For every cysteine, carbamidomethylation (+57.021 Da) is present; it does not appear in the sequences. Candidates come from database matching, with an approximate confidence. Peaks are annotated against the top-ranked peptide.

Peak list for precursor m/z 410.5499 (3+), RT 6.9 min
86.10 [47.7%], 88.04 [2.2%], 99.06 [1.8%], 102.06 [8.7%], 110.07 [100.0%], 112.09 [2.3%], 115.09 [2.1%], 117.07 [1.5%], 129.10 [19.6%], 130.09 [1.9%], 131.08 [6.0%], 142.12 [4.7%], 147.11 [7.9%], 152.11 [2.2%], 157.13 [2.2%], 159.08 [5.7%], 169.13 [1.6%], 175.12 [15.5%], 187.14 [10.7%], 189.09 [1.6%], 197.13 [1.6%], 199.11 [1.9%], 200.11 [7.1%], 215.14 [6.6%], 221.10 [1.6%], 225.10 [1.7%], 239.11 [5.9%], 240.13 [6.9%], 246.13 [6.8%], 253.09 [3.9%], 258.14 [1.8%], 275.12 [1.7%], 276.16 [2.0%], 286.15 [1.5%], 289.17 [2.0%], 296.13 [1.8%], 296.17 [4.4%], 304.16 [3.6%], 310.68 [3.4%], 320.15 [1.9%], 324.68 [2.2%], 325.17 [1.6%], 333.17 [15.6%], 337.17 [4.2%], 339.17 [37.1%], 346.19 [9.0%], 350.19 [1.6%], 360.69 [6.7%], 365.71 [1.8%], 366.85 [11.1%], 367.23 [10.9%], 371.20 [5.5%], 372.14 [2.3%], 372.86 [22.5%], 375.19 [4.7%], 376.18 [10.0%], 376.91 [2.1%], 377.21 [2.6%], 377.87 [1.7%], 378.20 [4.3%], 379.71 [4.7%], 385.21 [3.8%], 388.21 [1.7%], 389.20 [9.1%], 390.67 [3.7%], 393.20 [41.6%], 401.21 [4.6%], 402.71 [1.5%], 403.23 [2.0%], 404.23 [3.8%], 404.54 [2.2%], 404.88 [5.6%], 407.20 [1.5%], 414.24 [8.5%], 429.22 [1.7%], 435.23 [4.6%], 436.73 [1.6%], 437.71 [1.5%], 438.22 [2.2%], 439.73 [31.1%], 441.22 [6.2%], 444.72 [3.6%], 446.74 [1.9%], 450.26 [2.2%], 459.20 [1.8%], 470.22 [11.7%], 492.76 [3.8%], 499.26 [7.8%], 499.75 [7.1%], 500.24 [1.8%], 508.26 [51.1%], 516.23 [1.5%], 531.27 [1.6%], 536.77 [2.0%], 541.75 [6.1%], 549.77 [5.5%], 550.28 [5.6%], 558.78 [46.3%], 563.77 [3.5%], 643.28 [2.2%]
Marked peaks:
  175.12 y1
  435.23 y3
  296.17 y4²⁺
  360.69 y5²⁺
  389.20 y6²⁺
  439.73 y7²⁺
  508.26 y8²⁺
  339.17 y8³⁺
  558.78 y9²⁺
  372.86 y9³⁺
  215.14 b2
  499.75 y8-NH3²⁺
  549.77 y9-H2O²⁺
  197.13 b2-H2O
  438.22 b8-NH3²⁺
  187.14 a2
  404.54 precursor-H2O³⁺
  404.88 precursor-NH3³⁺
  131.08 int. TG-CO
  159.08 int. TG
  221.10 int. TH-H2O
  239.11 int. TH
  286.15 int. ER
  86.10 immonium L/I
  102.06 immonium E
  110.07 immonium H
  112.09 immonium R-NH3
  550.28 y9-H2O²⁺ isotope
Match: LTHTGERPYR (prob. 0.99)
Molecular formula: C53H84N18O16 | Calculated mass: 1228.6313 Da | Error: -2.8 ppm | Intensity explained: 58% | From protein: Zinc finger protein 574 (ZNF574, Q6ZN55) | Position in protein: 543-552 | Residues whose order the peaks leave open: P8-Y9

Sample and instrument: The sample was prepared from Homo sapiens. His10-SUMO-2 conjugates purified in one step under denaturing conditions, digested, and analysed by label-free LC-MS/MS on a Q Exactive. Conditions of this sample: strain: U2OS; treatment: hydroxyurea; time: 2 h; extract: His10-SUMO-2 conjugate purification (denaturing). Proteins were subjected to digestion with trypsin. The spectra were recorded with HCD fragmentation.